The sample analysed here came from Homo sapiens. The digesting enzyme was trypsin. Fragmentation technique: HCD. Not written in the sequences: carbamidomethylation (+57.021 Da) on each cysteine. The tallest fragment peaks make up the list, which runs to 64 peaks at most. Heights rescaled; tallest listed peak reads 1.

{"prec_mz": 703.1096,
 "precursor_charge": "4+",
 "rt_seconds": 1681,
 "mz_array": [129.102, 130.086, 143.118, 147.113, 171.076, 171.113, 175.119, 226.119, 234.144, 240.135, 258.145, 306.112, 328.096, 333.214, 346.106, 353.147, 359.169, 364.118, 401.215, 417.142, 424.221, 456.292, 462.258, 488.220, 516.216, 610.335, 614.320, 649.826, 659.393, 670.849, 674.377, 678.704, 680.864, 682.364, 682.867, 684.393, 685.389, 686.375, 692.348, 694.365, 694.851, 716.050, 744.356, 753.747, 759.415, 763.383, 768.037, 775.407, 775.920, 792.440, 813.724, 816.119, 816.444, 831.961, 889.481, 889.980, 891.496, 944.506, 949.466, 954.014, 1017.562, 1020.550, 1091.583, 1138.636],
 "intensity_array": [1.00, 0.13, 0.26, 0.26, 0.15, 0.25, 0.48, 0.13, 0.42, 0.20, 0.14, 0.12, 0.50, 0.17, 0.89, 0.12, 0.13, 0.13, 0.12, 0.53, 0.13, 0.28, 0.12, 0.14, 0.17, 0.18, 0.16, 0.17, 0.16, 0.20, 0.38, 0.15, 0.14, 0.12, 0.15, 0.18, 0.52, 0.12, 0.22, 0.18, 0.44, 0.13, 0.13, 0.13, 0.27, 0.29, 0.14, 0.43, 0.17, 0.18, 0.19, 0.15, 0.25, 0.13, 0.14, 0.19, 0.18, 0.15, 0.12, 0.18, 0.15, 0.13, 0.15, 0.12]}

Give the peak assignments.
147.113 is y1 +K, 234.144 is y2 +S, 333.214 is y3 +V, 462.258 is y4 +E, 692.348 is y6 +TE, 763.383 is y7 +A, 610.335 is y11++, 674.377 is y12++ +K, 775.407 is y14++ +SD, 831.961 is y15++ +I, 678.704 is y18+++ +KQD, 759.415 is y20+++ +LE, 792.440 is y21+++ +V, 816.119 is y22+++ +A, 670.849 is y24++++ +SM[Oxidation], 364.118 is b3 +ESM[Oxidation], 129.102 is y1-H2O, 130.086 is y1-NH3, 346.106 is b3-H2O, 417.142 is b4-H2O, 516.216 is b5-H2O, 306.112 is int(SM[Oxidation]A)

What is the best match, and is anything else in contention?
  ESM[Oxidation]AVLEKQDISDKKAEKATEEVSK 99%